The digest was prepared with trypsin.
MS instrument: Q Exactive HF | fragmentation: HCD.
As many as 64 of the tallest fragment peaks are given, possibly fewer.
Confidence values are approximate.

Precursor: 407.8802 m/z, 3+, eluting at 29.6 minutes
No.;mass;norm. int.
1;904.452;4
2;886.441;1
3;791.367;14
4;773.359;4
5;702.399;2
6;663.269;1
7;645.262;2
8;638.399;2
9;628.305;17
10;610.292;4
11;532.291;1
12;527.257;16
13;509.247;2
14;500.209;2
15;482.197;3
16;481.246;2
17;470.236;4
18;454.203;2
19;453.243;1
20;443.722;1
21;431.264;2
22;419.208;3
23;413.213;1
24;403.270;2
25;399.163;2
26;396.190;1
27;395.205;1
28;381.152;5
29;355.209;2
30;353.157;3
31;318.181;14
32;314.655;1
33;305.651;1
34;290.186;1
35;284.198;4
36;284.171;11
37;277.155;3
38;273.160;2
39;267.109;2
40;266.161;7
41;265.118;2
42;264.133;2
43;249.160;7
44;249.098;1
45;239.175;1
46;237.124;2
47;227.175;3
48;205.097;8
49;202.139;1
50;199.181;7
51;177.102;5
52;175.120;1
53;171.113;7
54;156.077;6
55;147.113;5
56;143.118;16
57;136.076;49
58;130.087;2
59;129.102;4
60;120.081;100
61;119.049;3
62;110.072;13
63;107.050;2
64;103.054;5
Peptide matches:
1. FGIIYTGGEHK, secure
Modifications: none
Chemical formula: C57H84N14O16
Theoretical neutral mass: 1220.6190 Da
Explained intensity: 88%
Precursor neutral mass: 1220.619 Da
Order not shown by the fragments: F1-G2
Ion assignments:
| m/z | ion |
|---|---|
| 120.081 | immonium F |
| 136.076 | immonium Y |
| 628.305 | y(6) |
| 143.118 | int GI-CO |
| 527.257 | y(5) |
| 318.181 | b(3) |
| 791.367 | y(7) |
| 110.072 | immonium H |
| 284.171 | y(2) |
| 205.097 | b(2) |
| 171.113 | int GI |
| 266.161 | y(2)-H2O |
| 249.160 | int IY-CO |
| 199.181 | int II-CO |
| 177.102 | a(2) |
| 381.152 | int GGEH |
| 147.113 | y(1) |
| 284.198 | int GII |
| 904.452 | y(8) |
| 773.359 | y(7)-H2O |
| 470.236 | y(4) |
| 610.292 | y(6)-H2O |
| 129.102 | y(1)-H2O |
| 277.155 | int IY |
| 227.175 | int II |
| 130.087 | y(1)-NH3 |
| 403.270 | a(4) |
| 431.264 | b(4) |
| 509.247 | y(5)-H2O |
| 267.109 | int EH |
| 264.133 | y(5)++ |
| 237.124 | int YT-CO |
| 265.118 | int YT |
| 886.441 | y(8)-H2O |
| 290.186 | a(3) |
| 305.651 | y(6)-H2O++ |
| 314.655 | y(6)++ |
| 396.190 | y(7)++ |
| 249.098 | int EH-H2O |
| 395.205 | y(3)-H2O |
| 413.213 | y(3) |
| 443.722 | y(8)-H2O++ |